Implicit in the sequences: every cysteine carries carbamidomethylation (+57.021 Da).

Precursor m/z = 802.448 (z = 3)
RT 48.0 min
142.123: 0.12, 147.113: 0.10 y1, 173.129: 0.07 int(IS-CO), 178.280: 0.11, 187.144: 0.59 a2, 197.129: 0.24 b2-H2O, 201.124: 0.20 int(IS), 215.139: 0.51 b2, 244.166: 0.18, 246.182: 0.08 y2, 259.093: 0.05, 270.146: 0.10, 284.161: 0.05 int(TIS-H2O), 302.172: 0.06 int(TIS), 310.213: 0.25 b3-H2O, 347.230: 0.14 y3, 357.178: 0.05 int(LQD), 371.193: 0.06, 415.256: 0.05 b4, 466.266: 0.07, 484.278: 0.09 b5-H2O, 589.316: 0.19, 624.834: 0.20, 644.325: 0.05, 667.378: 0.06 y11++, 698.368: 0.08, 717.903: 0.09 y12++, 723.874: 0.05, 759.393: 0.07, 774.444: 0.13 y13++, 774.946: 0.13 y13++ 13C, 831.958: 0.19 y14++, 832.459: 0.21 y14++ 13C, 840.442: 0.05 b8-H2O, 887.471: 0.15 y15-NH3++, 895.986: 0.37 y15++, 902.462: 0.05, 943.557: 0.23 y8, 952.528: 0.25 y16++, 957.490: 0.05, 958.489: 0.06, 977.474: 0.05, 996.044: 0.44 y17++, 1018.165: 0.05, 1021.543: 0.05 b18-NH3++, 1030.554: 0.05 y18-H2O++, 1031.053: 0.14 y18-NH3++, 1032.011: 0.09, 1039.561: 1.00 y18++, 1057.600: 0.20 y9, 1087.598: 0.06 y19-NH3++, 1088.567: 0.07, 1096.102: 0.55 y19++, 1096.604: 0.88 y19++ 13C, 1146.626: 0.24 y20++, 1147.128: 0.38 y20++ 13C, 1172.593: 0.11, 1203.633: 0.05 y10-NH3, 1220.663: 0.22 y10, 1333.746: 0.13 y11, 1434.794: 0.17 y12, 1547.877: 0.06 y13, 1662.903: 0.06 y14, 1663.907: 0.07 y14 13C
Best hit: ITISSLQDLTLYNPERTITVK, 0.99
Molecular formula: C107H181N27O35
Calculated mass: 2404.3213 Da
Share of listed intensity explained: 83%
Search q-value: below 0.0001
Observed mass: 2404.322 Da

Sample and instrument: Organisms in this study: Homo sapiens and Mus musculus. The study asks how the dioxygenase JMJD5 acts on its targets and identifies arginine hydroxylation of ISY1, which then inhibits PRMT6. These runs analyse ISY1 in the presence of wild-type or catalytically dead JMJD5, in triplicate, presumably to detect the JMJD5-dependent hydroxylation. Sample details: genotype: JMJD5 wild type. The proteins had been digested by trypsin. Peptides were fragmented with HCD and the spectra were recorded on Orbitrap Fusion Lumos.